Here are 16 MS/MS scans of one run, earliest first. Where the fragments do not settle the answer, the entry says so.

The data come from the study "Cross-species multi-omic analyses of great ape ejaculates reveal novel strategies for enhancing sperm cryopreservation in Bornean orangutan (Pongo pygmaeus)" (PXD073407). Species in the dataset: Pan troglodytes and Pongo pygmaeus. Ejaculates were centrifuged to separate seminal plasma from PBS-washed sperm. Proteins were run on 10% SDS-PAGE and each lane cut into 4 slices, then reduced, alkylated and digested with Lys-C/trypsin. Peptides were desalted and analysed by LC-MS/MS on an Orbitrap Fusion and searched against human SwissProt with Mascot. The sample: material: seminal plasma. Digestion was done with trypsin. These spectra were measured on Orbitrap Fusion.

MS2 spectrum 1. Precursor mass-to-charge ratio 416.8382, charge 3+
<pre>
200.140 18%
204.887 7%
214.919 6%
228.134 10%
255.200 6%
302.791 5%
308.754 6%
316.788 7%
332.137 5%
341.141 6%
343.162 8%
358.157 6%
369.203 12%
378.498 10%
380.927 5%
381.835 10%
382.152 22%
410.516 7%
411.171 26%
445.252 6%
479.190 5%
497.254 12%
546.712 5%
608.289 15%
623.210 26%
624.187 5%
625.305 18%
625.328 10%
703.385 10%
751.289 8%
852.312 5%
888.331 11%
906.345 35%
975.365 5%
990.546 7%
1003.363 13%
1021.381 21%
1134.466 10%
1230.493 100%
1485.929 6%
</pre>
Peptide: NLNQDQEHGR with a potassium ion in place of a proton (+37.956 Da); the site is not settled (90%)
Organism: Pongo pygmaeus | Observed mass: 1247.493 Da
Explained peaks:
mz,ion
623.21,b5
411.17,parent-NH3³⁺
1021.38,y8
200.14,a2
608.29,y5-H2O
1003.36,y8-H2O
369.20,y3
1134.47,y9
228.13,b2
751.29,b6

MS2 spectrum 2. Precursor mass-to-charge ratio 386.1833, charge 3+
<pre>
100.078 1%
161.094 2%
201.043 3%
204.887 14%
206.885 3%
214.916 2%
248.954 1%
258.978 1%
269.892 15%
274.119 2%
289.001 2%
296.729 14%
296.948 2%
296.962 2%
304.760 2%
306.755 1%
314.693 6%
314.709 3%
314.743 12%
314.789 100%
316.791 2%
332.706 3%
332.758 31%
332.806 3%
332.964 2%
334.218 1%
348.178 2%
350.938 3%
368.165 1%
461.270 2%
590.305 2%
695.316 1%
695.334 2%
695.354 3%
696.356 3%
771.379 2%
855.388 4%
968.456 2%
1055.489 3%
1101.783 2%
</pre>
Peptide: TSLC(cam)PAHQDK (50%)
Observed mass: 1155.528 Da
Explained peaks:
mz,ion
855.39,y7
1055.49,y9
695.35,y6
968.46,y8
161.09,a2
348.18,y6²⁺

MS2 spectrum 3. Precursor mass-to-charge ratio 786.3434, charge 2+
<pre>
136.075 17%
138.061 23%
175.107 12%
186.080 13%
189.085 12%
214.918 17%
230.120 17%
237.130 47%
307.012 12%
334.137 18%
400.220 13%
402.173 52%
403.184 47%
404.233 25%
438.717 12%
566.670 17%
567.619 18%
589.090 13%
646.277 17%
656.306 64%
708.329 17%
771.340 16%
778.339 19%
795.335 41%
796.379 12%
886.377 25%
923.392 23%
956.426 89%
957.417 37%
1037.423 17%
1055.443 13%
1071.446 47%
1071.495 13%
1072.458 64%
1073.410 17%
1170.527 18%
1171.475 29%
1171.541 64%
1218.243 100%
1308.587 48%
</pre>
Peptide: TYHVDANDHDQTR (99%)
Mods: none | Matched intensity: 28% | Observed mass: 1570.672 Da
Explained peaks:
mz,ion
956.43,y8
656.31,y5
402.17,b3
1071.45,y9
404.23,y3
1170.53,y10
136.08,imm(Y)
771.34,y6

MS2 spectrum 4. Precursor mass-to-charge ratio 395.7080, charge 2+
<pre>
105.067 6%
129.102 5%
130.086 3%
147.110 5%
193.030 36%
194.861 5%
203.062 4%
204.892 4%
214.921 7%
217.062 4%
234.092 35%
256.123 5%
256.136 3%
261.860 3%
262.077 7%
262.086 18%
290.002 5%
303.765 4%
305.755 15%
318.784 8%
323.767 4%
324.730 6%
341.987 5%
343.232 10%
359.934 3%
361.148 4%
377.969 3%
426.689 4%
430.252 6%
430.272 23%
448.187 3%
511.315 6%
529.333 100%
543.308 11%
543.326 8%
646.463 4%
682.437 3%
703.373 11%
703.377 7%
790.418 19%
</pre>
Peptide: SC(pam)VSPVK (90%)
Mods: propionamide on C2 | Matched intensity: 52% | Organism: Pan troglodytes | Observed mass: 789.401 Da
Explained peaks:
mz,ion
529.33,y5
234.09,a2
430.27,y4
262.09,b2
343.23,y3
703.38,y6
511.32,y5-H2O
147.11,y1
129.10,y1-H2O
361.15,b3
448.19,b4
130.09,y1-NH3

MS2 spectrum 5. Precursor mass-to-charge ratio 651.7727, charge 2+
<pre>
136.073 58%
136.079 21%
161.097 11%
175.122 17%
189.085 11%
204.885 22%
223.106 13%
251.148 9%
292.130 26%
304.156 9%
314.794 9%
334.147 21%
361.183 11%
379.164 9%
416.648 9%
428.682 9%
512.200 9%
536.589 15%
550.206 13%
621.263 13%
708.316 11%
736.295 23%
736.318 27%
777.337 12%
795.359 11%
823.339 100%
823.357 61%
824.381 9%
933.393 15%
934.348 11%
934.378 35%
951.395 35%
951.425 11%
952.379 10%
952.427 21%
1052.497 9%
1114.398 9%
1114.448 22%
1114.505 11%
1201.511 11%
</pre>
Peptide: TSYQS(fo)SSTEER (25%) or TSYQSS(fo)STEER (25%) or TSYQSSS(fo)TEER (25%) or TSYQSSST(fo)EER (10%)
The doubt is over which residue is modified.
Observed mass: 1301.531 Da
Explained peaks for the first candidate:
mz,ion
823.34,y7
136.07,imm(Y)
951.40,y8
934.38,y8-NH3
292.13,int(YQ)
1114.45,y9
175.12,y1
933.39,y8-H2O
1201.51,y10
189.09,b2
708.32,y6
304.16,y2

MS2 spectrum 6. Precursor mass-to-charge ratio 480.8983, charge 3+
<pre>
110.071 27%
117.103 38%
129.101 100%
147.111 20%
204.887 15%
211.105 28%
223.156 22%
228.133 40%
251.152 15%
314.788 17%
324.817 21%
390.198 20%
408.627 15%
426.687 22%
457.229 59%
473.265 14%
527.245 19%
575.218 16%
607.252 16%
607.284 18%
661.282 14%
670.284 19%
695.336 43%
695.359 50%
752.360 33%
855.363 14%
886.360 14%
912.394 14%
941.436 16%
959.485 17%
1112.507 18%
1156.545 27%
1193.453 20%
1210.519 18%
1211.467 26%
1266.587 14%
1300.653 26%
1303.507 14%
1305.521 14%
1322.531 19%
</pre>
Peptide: VQTSLC(cam)PAH(cam)QDK (45%)
Observed mass: 1439.673 Da
Explained peaks:
mz,ion
129.10,y1-H2O
228.13,b2
752.36,y6
211.11,b2-NH3
110.07,imm(H)
390.20,y3
147.11,y1
1112.51,y9
607.28,y10²⁺
912.39,y7

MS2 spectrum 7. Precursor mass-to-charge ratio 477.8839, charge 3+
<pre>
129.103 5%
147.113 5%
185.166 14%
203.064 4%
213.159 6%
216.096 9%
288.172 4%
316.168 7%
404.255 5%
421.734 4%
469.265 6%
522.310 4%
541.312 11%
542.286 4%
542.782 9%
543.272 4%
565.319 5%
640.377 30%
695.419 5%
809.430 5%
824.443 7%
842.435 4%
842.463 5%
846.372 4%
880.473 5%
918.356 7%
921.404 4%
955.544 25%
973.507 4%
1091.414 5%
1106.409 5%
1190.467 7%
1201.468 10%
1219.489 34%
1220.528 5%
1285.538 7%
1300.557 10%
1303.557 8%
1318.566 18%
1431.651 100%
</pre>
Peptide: IVLGQEQDSYGGK + a calcium ion in place of two protons (+37.947 Da) (site open) (90%)
Organism: Pan troglodytes | Observed mass: 1430.630 Da
Explained peaks:
mz,ion
1431.65,parent
1219.49,y11
640.38,b6
1318.57,y12
185.17,a2
1300.56,y12-H2O
1201.47,y11-H2O
1285.54,b12
213.16,b2
147.11,y1
129.10,y1-H2O
1106.41,y10
921.40,b8

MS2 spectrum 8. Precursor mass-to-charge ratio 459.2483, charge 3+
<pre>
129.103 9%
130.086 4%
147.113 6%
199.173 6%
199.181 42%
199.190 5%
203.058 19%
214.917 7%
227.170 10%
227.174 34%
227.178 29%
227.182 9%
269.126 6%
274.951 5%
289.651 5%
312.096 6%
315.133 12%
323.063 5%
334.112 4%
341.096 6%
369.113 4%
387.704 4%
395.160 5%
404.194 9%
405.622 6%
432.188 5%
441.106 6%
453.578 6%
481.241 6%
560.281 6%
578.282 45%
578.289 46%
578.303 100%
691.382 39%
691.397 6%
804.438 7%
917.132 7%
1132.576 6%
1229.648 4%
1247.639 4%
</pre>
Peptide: no reliable match
Observed mass: 1374.723 Da

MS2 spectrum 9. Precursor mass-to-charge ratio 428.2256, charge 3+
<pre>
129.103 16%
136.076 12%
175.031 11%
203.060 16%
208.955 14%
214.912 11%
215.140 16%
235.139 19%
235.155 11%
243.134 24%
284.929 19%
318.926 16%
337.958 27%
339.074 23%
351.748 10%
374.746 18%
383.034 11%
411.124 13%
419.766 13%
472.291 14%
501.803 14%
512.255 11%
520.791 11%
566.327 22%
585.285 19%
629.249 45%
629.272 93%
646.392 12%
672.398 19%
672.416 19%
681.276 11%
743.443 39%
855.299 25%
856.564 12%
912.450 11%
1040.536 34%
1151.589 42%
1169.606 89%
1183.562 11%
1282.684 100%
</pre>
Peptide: no confident match
Observed mass: 1281.655 Da

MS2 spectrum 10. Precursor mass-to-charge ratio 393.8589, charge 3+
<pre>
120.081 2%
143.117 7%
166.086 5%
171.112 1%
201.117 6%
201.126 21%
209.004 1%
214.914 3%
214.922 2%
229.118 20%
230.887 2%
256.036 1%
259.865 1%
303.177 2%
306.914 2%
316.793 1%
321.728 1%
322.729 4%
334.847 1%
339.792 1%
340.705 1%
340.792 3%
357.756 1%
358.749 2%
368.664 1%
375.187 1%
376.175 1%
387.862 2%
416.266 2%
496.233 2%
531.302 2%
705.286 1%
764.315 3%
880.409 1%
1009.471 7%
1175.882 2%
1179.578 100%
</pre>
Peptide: no confident match
Observed mass: 1178.555 Da

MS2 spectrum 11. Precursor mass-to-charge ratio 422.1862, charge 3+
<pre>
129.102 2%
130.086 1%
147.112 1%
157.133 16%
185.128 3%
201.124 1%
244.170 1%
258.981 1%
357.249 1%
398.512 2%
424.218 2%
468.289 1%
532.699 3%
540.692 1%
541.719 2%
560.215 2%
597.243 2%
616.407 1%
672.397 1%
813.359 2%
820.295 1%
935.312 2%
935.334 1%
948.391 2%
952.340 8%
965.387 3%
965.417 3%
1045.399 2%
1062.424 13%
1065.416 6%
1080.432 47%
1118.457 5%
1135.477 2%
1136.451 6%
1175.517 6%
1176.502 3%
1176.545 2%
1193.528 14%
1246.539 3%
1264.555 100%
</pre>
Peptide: ALDFAVGEYNK and a calcium ion in place of two protons (+37.947 Da), position not fixed by the fragments (85%)
Organism: Pan troglodytes | Observed mass: 1263.537 Da
Explained peaks:
mz,ion
1264.56,parent
1080.43,y9
157.13,a2
1193.53,y10
1062.42,y9-H2O
1175.52,y10-H2O
1118.46,b10
965.42,y8
185.13,b2
1176.50,y10-NH3
129.10,y1-H2O
948.39,y8-NH3
398.51,y10³⁺
424.22,y3
147.11,y1
130.09,y1-NH3

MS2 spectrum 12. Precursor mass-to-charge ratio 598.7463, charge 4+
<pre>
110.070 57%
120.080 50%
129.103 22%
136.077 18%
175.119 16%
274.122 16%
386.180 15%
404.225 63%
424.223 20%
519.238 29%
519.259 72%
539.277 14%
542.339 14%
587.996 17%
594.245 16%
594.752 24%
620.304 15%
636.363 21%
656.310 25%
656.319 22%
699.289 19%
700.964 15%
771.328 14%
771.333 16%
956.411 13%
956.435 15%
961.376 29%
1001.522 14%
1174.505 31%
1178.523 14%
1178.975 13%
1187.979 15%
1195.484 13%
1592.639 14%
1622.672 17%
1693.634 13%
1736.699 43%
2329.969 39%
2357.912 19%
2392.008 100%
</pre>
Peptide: GSFSIQYTYHVDANDHDQTR + a calcium ion in place of two protons (+37.947 Da) (site open) (40%)
Observed mass: 2390.956 Da
Explained peaks:
mz,ion
519.26,y4
404.23,y3
110.07,imm(H)
120.08,imm(F)
1736.70,b15
656.31,y5
136.08,imm(Y)
274.12,b3-H2O
594.25,parent-H2O⁴⁺
771.33,y6
175.12,y1
700.96,y17³⁺
386.18,y6²⁺
620.30,b6
956.41,y8

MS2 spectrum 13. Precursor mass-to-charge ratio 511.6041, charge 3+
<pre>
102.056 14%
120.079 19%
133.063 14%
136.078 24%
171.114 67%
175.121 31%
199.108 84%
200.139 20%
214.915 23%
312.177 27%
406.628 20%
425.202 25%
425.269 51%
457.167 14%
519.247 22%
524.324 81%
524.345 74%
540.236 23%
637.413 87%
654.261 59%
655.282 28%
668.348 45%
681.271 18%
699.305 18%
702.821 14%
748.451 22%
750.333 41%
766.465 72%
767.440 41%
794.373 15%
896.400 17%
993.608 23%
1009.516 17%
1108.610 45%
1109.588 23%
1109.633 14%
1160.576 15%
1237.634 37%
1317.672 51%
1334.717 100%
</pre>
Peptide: PTPEDNLEIVLHR (99%)
Mods: none | Matched intensity: 65% | Observed mass: 1531.790 Da
Explained peaks:
mz,ion
1334.72,y11
637.41,y5
199.11,b2
524.32,y4
766.47,y6
171.11,a2
654.26,b6
425.27,y3
1317.67,y11-NH3
1108.61,y9
750.33,b7-NH3
1237.63,y10
175.12,y1
312.18,y2
425.20,b4
540.24,b5
748.45,y6-H2O
896.40,b8
102.06,imm(E)

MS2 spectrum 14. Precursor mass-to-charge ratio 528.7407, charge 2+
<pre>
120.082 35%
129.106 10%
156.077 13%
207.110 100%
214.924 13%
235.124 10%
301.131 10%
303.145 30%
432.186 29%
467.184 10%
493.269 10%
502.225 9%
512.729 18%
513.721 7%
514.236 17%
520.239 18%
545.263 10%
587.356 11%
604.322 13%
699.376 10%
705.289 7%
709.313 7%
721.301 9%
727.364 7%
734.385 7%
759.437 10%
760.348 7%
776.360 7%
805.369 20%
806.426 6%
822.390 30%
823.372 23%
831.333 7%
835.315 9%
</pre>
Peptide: SFNYIEFH (99%)
Mods: none | Matched intensity: 49% | Organism: Pan troglodytes | Observed mass: 1055.467 Da
Explained peaks:
mz,ion
207.11,a2
120.08,imm(F)
303.15,y2
822.39,y6
432.19,y3
520.24,parent-NH3²⁺
156.08,y1
545.26,y4

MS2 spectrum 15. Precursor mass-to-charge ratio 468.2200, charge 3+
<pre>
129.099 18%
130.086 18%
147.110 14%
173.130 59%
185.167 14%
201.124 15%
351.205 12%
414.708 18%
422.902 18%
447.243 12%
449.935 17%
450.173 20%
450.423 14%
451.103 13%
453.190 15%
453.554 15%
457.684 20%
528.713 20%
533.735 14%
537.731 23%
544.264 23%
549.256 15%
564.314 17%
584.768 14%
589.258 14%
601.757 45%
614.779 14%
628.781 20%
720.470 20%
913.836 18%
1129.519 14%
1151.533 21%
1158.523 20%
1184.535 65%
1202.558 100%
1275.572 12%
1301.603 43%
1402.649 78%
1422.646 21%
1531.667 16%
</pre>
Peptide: no reliable match
Observed mass: 1401.638 Da

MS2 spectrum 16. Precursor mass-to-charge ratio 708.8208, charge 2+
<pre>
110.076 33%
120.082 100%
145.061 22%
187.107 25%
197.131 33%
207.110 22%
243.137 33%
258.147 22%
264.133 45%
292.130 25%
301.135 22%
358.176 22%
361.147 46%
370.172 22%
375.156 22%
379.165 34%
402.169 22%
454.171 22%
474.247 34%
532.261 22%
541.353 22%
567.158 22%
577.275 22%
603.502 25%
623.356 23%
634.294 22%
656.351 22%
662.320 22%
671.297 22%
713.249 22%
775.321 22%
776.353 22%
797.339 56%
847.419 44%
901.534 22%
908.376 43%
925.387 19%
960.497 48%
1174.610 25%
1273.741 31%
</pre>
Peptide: GSFSIQYTYHVD (99%)
Mods: none | Matched intensity: 38% | Observed mass: 1415.627 Da
Explained peaks:
mz,ion
120.08,imm(F)
797.34,y6
361.15,b4-H2O
264.13,a3
908.38,y7-NH3
379.17,b4
292.13,b3
671.30,y11-H2O²⁺
145.06,b2
370.17,y3
634.29,y5
925.39,y7